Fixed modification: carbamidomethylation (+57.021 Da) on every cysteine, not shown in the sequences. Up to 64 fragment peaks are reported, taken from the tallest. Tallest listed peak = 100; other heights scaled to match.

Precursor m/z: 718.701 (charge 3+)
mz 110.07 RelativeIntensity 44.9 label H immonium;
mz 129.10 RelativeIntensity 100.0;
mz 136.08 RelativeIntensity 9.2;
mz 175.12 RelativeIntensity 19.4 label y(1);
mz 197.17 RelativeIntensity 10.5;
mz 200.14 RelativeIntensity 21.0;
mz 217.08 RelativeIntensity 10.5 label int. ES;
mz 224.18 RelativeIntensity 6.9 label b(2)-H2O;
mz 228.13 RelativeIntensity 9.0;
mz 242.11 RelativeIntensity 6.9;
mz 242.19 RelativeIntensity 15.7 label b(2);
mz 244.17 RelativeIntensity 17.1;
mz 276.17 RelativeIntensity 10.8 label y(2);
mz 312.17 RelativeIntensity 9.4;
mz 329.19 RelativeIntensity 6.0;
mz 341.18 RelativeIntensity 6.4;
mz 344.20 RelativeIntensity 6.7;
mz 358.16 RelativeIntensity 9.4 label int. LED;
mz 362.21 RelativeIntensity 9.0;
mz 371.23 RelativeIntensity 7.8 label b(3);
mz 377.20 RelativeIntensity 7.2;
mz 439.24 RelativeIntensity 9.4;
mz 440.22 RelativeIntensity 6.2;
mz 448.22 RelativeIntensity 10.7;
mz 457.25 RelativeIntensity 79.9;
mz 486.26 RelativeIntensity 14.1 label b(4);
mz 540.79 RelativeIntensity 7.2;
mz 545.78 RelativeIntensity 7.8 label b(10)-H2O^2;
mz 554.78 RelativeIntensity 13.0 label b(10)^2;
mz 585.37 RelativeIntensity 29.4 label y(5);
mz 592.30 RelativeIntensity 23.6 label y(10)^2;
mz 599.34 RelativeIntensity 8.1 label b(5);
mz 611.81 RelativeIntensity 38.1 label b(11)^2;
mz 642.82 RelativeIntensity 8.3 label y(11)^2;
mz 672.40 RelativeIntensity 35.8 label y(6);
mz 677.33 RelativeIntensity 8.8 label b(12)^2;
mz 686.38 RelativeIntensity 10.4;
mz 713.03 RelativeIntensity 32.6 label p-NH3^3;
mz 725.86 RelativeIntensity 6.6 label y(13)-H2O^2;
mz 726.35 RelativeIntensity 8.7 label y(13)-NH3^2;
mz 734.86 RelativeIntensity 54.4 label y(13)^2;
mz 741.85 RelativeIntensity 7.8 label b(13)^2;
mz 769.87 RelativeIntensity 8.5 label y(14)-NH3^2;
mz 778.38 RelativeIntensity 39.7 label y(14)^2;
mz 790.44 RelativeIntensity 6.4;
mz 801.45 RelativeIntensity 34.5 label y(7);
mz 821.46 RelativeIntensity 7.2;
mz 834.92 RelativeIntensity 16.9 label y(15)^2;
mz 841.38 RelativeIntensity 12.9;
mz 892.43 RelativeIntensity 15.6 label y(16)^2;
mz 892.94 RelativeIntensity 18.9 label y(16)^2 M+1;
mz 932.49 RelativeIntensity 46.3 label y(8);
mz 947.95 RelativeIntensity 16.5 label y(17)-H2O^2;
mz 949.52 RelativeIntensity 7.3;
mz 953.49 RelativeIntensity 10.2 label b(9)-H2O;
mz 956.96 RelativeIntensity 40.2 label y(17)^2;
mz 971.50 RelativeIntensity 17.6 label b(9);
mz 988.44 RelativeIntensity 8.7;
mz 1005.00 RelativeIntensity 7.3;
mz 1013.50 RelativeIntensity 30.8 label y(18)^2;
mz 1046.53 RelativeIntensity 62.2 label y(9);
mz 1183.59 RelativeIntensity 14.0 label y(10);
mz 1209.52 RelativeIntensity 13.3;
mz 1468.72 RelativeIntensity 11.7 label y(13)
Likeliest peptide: KLEDISPSTHNMESPIVTR (99%)
Modified residues: none
Formula: C91H152N26O32S
Protein: Eukaryotic translation initiation factor 5A (A0A0F7SQT9)
Location: 71-89
Species: Phaffia rhodozyma

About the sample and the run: The sample was taken from Phaffia rhodozyma. Sample conditions: strain: CBS 6938; material: cells; time: 12 h culture; extract: K-ε-GG ubiquitin remnant peptide enrichment. Digestion: trypsin. Spectra were recorded on Q Exactive HF-X using HCD fragmentation.